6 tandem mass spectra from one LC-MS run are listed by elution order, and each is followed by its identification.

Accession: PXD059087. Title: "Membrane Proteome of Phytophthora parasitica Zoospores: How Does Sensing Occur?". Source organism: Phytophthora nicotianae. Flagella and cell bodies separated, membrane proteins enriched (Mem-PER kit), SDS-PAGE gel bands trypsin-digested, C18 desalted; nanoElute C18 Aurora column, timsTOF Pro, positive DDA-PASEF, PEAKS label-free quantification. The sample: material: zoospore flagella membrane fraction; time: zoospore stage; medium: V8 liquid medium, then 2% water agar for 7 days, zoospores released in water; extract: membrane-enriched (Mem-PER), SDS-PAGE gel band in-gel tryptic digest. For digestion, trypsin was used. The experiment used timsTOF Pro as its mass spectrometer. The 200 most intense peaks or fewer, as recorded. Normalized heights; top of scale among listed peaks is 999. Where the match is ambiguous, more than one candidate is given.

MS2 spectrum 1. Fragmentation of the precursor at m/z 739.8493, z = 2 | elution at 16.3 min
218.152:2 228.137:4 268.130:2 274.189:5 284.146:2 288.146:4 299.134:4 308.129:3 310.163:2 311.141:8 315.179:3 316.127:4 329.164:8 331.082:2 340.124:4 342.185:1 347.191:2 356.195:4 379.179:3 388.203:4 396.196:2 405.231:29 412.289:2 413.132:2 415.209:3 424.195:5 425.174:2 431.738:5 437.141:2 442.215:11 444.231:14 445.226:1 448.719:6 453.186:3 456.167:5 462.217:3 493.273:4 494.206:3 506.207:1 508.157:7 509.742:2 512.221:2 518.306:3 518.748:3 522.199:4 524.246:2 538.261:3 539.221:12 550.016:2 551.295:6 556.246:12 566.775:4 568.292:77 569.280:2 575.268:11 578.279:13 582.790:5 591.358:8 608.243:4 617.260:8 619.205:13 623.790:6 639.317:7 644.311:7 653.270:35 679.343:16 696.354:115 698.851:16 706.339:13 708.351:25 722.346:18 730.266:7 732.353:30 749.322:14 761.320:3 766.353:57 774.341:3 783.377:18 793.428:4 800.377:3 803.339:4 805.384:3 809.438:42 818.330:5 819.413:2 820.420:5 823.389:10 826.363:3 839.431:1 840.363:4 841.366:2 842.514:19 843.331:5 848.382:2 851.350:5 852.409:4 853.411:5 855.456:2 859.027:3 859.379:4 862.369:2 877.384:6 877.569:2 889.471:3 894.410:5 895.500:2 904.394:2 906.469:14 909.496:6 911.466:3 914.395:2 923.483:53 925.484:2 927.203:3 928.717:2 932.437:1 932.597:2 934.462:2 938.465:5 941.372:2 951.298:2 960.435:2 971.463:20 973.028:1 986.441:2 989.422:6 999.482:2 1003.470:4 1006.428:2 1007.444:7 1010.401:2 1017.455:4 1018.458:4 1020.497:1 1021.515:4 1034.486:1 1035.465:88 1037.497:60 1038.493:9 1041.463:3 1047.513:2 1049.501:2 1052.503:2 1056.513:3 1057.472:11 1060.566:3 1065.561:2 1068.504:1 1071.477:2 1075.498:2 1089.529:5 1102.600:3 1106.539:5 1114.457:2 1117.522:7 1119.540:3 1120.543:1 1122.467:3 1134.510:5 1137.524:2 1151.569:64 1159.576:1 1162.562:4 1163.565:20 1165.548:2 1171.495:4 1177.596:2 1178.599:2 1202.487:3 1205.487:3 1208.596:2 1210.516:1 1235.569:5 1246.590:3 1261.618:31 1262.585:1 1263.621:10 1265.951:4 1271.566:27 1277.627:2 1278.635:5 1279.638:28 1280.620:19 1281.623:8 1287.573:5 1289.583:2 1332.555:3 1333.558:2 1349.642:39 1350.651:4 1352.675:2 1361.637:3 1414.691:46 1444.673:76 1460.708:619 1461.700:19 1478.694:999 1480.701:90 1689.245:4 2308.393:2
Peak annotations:
m/z 218.152: y2 +AK
m/z 347.191: y3 +E
m/z 462.217: y4 +D
m/z 823.389: y7 +M[Oxidation]TL
m/z 1035.465: y9 +PD
m/z 1163.565: y10 +K
m/z 1349.642: y11 +W
m/z 316.127: b2 +EW
m/z 444.231: b3 +K
m/z 803.339: b6 +PDM[Oxidation]
m/z 904.394: b7 +T
m/z 1017.455: b8 +L
m/z 1332.555: b11 +DEA
m/z 805.384: y7-H2O
m/z 971.463: y9-CH4SO
m/z 524.246: b4-NH3
m/z 1068.504: b9-CH4SO
m/z 1018.458: b8 iso1
m/z 1333.558: b11 iso1
m/z 1350.651: y11 iso1
ID: EWKPDM[Oxidation]TLDEAK (90%)
Neutral mass: 1477.684 Da

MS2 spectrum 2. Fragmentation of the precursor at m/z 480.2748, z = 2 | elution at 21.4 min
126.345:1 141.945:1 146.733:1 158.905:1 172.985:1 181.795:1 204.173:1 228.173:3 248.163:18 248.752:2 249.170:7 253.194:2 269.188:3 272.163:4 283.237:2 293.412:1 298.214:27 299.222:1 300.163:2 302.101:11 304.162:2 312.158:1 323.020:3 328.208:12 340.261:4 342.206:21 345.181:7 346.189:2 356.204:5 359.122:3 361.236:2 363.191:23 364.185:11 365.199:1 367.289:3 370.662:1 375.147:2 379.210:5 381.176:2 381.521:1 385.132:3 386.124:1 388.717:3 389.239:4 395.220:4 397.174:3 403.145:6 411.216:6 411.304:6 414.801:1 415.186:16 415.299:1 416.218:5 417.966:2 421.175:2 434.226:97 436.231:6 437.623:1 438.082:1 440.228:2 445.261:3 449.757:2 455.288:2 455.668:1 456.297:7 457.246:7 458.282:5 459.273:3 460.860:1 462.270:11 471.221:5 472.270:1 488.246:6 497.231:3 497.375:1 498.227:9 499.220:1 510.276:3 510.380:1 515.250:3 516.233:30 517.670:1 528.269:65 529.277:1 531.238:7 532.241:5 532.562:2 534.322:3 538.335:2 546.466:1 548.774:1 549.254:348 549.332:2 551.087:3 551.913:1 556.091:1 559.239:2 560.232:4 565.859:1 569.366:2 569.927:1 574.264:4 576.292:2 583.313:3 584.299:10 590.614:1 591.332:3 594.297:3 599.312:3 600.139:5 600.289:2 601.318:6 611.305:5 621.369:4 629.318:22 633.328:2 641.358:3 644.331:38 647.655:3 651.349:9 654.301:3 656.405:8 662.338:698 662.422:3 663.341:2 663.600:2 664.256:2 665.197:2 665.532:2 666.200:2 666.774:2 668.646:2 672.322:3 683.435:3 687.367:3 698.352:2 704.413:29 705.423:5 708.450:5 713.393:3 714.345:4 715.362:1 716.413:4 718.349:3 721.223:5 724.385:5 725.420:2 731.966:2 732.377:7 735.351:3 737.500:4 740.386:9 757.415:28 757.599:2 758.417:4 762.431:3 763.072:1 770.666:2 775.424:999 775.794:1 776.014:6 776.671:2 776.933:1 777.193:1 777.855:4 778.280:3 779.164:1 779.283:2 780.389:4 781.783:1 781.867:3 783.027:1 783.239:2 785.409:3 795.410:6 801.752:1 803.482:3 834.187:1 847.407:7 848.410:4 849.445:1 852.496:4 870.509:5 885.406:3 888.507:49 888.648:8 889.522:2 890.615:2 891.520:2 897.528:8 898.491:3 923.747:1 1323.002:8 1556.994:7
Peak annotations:
m/z 248.163: y2 +TK
m/z 363.191: y3 +D
m/z 434.226: y4 +A
m/z 549.254: y5 +D
m/z 662.338: y6 +L
m/z 775.424: y7 +L
m/z 888.507: y8 +L
m/z 298.214: b3 +ALL
m/z 345.181: y3-H2O
m/z 416.218: y4-H2O
m/z 531.238: y5-H2O
m/z 644.331: y6-H2O
m/z 757.415: y7-H2O
m/z 379.210: y7-H2O++
m/z 302.101: internal-DAD
m/z 340.261: internal-LLL
m/z 342.206: internal-LLD
m/z 403.145: internal-DADT
m/z 415.186: internal-LDAD
m/z 455.288: internal-LLLD
m/z 532.241: y5-H2O iso1
m/z 663.341: y6 iso1
m/z 758.417: y7-H2O iso1
ID: ALLLDADTK (99%)
Neutral mass: 958.535 Da

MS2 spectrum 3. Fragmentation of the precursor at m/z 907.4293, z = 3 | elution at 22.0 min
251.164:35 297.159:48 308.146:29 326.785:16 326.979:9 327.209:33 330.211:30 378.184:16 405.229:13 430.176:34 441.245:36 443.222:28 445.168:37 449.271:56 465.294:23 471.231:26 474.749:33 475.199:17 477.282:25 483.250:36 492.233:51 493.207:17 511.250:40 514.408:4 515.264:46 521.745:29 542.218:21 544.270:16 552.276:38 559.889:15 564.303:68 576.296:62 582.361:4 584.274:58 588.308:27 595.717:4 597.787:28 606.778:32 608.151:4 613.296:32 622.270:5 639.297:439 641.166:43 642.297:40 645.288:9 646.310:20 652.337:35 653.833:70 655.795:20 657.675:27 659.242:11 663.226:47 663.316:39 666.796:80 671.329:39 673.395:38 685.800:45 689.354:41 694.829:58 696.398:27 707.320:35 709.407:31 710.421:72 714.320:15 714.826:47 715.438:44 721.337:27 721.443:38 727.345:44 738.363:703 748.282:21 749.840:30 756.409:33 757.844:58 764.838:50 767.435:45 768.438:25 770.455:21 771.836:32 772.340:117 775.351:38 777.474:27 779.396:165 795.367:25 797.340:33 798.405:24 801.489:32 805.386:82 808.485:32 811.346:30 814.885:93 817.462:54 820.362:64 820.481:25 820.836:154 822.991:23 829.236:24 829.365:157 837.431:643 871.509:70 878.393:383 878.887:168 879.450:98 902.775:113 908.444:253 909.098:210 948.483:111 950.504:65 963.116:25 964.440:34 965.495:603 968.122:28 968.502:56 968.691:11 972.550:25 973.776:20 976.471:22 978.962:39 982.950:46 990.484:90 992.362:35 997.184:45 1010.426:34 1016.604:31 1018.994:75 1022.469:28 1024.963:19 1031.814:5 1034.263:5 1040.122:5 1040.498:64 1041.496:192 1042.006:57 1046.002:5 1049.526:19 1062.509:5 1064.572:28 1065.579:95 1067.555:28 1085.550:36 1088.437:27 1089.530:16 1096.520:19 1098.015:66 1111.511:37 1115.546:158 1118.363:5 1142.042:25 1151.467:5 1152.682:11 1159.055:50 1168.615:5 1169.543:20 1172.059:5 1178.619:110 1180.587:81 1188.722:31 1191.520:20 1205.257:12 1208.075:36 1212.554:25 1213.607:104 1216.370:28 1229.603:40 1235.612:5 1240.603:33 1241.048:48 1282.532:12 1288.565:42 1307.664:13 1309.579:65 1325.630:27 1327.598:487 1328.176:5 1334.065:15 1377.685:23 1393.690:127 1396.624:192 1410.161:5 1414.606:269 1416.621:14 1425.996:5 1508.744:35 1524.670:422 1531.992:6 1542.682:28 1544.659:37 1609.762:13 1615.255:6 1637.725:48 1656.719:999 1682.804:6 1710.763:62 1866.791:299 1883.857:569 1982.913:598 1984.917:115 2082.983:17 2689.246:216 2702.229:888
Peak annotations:
m/z 378.184: y3 +AC[Carbamidomethyl]K
m/z 492.233: y4 +N
m/z 639.297: y5 +F
m/z 738.363: y6 +V
m/z 837.431: y7 +V
m/z 965.495: y8 +Q
m/z 483.250: y8++
m/z 1064.572: y9 +V
m/z 1178.619: y10 +N
m/z 653.833: y11++ +Q
m/z 1393.690: y12 +S
m/z 1508.744: y13 +D
m/z 1609.762: y14 +T
m/z 805.386: y14++
m/z 1089.530: y19++
m/z 779.396: b6
m/z 1111.511: b9 +TC[Carbamidomethyl]A
m/z 1212.554: b10 +T
m/z 606.778: b10++
m/z 1327.598: b11 +D
m/z 1414.606: b12 +S
m/z 1542.682: b13 +Q
m/z 771.836: b13++
m/z 1656.719: b14 +N
m/z 878.393: b15++ +V
m/z 1883.857: b16 +Q
m/z 1982.913: b17 +V
m/z 1041.496: b18++ +V
m/z 1172.059: b20++ +FN
m/z 475.199: y4-NH3
m/z 622.270: y5-NH3
m/z 721.337: y6-NH3
m/z 948.483: y8-NH3
m/z 1022.469: b8-H2O
m/z 597.787: b10-H2O++
m/z 1309.579: b11-H2O
m/z 1396.624: b12-H2O
m/z 1524.670: b13-H2O
m/z 820.362: b14-NH3++
m/z 1866.791: b16-NH3
m/z 982.950: b17-H2O++
m/z 445.168: internal-DSQN
m/z 878.887: b15++ iso1
m/z 1042.006: b18++ iso1
ID: EIYHHVTC[Carbamidomethyl]ATDSQNVQVVFNAC[Carbamidomethyl]K (99%)
Neutral mass: 2719.266 Da

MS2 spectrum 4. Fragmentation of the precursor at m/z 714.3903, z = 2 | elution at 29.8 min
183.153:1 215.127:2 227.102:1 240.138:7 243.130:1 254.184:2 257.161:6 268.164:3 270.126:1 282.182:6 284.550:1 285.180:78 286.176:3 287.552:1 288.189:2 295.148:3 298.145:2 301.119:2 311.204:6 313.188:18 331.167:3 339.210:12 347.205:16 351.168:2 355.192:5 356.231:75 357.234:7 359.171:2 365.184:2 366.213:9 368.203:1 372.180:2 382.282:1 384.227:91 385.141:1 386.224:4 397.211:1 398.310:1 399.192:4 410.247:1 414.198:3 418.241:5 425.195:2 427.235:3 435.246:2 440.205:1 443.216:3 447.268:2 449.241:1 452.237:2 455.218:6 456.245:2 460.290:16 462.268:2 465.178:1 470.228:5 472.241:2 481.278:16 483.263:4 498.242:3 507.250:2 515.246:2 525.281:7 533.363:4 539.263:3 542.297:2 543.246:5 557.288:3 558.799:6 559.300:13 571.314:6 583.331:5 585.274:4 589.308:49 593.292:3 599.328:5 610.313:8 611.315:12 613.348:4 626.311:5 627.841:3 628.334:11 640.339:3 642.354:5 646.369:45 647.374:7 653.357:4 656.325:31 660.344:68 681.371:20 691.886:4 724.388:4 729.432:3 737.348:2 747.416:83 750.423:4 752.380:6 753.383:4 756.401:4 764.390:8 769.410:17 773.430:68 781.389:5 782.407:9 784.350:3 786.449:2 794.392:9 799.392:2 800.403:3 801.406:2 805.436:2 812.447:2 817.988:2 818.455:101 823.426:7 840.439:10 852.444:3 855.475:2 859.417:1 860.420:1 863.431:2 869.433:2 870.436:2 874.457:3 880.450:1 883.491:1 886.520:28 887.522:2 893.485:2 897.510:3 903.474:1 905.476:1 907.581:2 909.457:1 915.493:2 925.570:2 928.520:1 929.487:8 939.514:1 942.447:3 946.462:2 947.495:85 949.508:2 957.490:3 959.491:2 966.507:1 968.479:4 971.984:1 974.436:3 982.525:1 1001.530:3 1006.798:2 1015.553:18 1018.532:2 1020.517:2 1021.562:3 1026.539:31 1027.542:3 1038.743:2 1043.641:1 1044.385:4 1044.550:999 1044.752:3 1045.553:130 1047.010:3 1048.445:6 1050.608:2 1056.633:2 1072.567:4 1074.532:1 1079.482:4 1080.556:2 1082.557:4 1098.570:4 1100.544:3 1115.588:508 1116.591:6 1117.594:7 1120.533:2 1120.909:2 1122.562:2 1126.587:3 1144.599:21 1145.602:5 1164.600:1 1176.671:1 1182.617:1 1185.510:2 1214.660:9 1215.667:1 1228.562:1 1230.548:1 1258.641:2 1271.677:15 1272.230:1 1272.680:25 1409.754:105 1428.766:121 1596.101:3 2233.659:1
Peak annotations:
m/z 347.205: y3 +TAR
m/z 460.290: y4 +I
m/z 646.369: y5 +W
m/z 747.416: y6 +T
m/z 818.455: y7 +A
m/z 947.495: y8 +E
m/z 1044.550: y9 +P
m/z 1115.588: y10 +A
m/z 1214.660: y11 +V
m/z 1271.677: y12 +G
m/z 313.188: b4
m/z 384.227: b5 +A
m/z 481.278: b6 +P
m/z 782.407: b9 +EAT
m/z 968.479: b10 +W
m/z 1182.617: b12 +IT
m/z 929.487: y8-H2O
m/z 1026.539: y9-H2O
m/z 1098.570: y10-NH3
m/z 366.213: b5-H2O
m/z 764.390: b9-H2O
m/z 1164.600: b12-H2O
m/z 356.231: a5
m/z 227.102: internal-PE
m/z 268.164: internal-VAP
m/z 286.176: internal-ITA
m/z 359.171: internal-ATW
m/z 397.211: internal-VAPE
m/z 399.192: internal-PEAT
m/z 357.234: a5 iso1
m/z 647.374: y5 iso1
m/z 1027.542: y9-H2O iso1
m/z 1045.553: y9 iso1
m/z 1116.591: y10 iso1
m/z 1117.594: y10 iso2
m/z 1215.667: y11 iso1
ID: GVGVAPEATWITAR (99%)
Neutral mass: 1426.766 Da

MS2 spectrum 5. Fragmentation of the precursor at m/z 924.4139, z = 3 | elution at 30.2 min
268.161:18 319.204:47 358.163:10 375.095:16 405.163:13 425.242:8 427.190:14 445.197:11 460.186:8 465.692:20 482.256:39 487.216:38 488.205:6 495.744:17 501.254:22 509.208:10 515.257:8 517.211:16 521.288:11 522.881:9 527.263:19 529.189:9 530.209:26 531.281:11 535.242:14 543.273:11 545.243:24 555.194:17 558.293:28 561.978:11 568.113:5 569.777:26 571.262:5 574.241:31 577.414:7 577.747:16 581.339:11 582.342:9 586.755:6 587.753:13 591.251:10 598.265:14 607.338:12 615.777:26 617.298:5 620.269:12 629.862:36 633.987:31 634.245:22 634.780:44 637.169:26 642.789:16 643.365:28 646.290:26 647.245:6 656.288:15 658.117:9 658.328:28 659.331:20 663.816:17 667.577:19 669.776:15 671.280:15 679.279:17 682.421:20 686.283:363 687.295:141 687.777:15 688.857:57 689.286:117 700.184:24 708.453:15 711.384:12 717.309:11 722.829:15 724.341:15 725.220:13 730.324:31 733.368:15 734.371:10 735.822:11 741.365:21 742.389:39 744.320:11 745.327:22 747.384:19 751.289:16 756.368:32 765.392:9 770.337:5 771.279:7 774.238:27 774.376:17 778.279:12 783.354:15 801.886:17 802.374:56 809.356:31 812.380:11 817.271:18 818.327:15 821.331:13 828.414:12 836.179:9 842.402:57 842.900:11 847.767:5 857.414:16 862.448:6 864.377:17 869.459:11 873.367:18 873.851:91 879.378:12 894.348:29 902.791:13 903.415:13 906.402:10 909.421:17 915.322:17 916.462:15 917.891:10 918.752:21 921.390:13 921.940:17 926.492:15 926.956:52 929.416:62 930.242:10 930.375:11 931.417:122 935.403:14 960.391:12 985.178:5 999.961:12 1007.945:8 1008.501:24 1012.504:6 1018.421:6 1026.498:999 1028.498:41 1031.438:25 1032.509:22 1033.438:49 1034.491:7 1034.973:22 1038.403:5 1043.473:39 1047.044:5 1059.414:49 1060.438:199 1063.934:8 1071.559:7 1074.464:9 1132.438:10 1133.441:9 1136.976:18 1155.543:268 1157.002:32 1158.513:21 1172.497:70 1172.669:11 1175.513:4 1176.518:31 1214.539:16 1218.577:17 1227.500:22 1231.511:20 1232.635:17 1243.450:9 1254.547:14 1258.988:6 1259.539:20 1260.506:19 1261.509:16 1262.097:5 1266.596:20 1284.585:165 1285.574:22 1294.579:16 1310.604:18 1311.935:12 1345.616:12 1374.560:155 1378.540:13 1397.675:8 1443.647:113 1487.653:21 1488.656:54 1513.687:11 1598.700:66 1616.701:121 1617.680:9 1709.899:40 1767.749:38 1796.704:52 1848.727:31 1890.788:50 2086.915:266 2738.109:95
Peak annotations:
m/z 319.204: y3 +TAK
m/z 482.256: y4 +Y
m/z 581.339: y5 +V
m/z 741.365: y6 +C[Carbamidomethyl]
m/z 842.402: y7 +T
m/z 1026.498: y9 +PS
m/z 1155.543: y10 +E
m/z 1284.585: y11 +E
m/z 642.789: y11++
m/z 1397.675: y12 +I
m/z 1043.473: y18++
m/z 460.186: b4
m/z 686.283: b6 +PE
m/z 930.375: b8 +PM[Oxidation]
m/z 1059.414: b9 +E
m/z 1172.497: b10 +L
m/z 1259.539: b11 +S
m/z 1374.560: b12 +D
m/z 1487.653: b13 +I
m/z 1616.701: b14 +E
m/z 724.341: y6-NH3
m/z 1008.501: y9-H2O
m/z 1266.596: y11-H2O
m/z 1034.973: y18-NH3++
m/z 1176.518: y21-NH3++
m/z 1598.700: b14-H2O
m/z 918.752: parent-NH3+++
m/z 358.163: internal-DIE
m/z 445.197: internal-ELSD
m/z 545.243: internal-PSTC[Carbamidomethyl]V
m/z 689.286: internal-PM[Oxidation]ELSD
ID: LEC[Carbamidomethyl]GPEPM[Oxidation]ELSDIEEPSTC[Carbamidomethyl]VYTAK (90%)
Neutral mass: 2770.220 Da

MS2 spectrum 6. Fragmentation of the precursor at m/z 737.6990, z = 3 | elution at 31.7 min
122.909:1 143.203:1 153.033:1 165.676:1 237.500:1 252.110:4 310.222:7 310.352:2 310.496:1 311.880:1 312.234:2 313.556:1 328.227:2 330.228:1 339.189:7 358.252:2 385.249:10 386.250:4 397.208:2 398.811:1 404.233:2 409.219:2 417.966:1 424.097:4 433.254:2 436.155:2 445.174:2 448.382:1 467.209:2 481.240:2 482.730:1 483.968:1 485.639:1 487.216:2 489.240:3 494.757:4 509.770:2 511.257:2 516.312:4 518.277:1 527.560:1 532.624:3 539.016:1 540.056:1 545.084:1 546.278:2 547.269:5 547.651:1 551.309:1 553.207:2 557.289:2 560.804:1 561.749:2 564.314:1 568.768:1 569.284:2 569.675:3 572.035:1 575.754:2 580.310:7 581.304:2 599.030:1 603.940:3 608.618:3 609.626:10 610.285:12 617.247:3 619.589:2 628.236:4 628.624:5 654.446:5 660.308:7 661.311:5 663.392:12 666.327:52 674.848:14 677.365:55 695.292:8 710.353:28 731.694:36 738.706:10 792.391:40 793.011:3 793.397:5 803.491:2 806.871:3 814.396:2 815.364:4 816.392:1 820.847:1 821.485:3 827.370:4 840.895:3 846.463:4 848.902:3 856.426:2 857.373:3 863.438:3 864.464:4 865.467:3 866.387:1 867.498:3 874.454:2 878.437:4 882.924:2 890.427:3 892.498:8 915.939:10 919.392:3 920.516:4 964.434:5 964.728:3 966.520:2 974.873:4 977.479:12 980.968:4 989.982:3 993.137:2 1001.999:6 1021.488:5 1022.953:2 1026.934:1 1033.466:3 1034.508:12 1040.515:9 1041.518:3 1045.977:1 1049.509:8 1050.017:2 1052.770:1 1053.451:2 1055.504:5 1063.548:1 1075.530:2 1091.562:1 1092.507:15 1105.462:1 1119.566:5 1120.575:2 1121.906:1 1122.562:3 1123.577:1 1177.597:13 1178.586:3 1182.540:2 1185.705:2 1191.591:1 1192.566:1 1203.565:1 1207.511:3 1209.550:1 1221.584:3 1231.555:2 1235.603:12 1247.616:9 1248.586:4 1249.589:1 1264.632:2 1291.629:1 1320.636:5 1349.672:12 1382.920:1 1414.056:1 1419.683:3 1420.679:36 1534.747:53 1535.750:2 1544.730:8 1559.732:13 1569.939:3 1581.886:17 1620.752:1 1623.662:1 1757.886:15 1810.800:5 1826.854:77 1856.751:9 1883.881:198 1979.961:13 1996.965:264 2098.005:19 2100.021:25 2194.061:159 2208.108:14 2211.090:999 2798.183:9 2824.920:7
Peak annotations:
m/z 580.310: y5
m/z 677.365: y6 +P
m/z 339.189: y6++
m/z 792.391: y7 +D
m/z 863.438: y8 +A
m/z 977.479: y9 +N
m/z 489.240: y9++
m/z 1092.507: y10 +D
m/z 1191.591: y11 +V
m/z 1248.586: y12 +G
m/z 660.308: y13++ +A
m/z 1826.854: y17
m/z 1883.881: y18 +G
m/z 1996.965: y19 +L
m/z 2098.005: y20 +T
m/z 1049.509: y20++
m/z 328.227: b3 +LTL
m/z 385.249: b4 +G
m/z 674.848: b13++
m/z 710.353: b14++ +A
m/z 1534.747: b15 +D
m/z 816.392: b16++ +P
m/z 1231.555: y12-NH3
m/z 1979.961: y19-NH3
m/z 989.982: y19-H2O++
m/z 1040.515: y20-H2O++
m/z 874.454: b8-H2O
m/z 551.309: b11-H2O++
m/z 666.327: b13-NH3++
m/z 980.968: b19-NH3++
m/z 731.694: parent-H2O+++
m/z 2211.090: parent
m/z 386.250: b4 iso1
m/z 793.397: y7 iso1
m/z 1050.017: y20++ iso1
m/z 1249.589: y12 iso1
m/z 1535.750: b15 iso1
ID: LTLGPWSHAGVDNADPFAQSK (90%)
Neutral mass: 2210.075 Da
Probable co-eluting peptide: LGEHNIDVLEGNEQFINAAK, 3+, precursor 737.71. Ions: y6 663.392, b8 878.437, y10 1091.562, b10 1120.575, b11 1177.597, b12 1291.629, b13 1420.679